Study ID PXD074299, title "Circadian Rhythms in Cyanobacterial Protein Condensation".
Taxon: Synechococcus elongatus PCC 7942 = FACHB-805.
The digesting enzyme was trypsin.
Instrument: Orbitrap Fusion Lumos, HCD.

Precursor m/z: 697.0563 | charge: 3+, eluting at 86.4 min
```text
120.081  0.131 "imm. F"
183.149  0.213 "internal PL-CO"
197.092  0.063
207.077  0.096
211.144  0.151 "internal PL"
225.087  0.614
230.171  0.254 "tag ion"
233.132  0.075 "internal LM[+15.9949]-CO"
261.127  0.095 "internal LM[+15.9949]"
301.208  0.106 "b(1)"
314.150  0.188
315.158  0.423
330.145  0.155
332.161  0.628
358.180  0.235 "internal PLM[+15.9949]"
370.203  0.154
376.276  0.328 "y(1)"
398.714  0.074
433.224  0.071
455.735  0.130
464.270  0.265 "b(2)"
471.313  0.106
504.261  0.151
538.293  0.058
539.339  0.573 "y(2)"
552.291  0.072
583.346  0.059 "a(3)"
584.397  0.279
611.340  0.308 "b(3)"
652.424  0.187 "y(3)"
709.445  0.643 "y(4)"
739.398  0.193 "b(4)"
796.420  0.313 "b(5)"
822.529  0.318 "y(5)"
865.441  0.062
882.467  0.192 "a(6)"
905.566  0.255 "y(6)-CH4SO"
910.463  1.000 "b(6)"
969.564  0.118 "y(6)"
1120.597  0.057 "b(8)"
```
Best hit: [+229.1629]-AYFQGNPLM[+15.9949]LGLYK[+229.1629]
ID confidence: confident
Competing matches: none
Modified residues: a TMT 6/10/11-plex tag on the N-terminus, oxidation on M9 and a TMT 6/10/11-plex tag on K14
Error: -0.6 ppm
Precursor neutral mass: 2088.147 Da
Stretches of unproven order: P7-L8